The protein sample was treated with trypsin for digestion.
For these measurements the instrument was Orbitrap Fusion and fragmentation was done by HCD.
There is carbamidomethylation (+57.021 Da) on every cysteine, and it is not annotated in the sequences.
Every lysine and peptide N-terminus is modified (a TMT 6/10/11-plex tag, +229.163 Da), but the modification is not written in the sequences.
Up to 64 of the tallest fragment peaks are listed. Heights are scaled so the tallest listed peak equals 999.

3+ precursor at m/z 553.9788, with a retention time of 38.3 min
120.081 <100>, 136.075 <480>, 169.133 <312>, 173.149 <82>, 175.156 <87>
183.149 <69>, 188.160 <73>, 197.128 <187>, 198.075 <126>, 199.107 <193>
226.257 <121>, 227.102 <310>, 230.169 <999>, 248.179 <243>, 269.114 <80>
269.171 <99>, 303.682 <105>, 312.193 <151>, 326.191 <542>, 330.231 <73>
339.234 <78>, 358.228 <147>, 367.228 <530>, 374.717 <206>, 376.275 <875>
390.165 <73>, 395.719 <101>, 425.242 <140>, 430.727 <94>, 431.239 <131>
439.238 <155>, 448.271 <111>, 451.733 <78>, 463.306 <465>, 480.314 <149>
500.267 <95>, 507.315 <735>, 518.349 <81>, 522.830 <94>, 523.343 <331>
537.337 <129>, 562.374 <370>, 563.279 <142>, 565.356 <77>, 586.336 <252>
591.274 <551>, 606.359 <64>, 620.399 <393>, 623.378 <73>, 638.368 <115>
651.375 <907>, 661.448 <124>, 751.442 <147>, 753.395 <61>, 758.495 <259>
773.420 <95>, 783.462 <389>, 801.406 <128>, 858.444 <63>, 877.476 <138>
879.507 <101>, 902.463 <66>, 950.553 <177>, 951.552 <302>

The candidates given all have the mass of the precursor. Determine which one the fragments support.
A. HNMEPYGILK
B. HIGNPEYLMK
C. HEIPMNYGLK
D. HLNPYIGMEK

B, sequence HIGNPEYLMK.

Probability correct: 99%
Marked peaks: 376.275: y1, 507.315: y2, 620.399: y3, 783.462: y4, 367.228: b1, 480.314: b2, 537.337: b3, 269.171: b3++, 651.375: b4, 326.191: b4++, 374.717: b5++, 877.476: b6, 439.238: b6++, 430.727: b6-NH3++, 339.234: a1, 623.378: a4, 199.107: int(PE-CO), 227.102: int(PE), 390.165: int(PEY), 136.075: Y immonium, 230.169: whole tag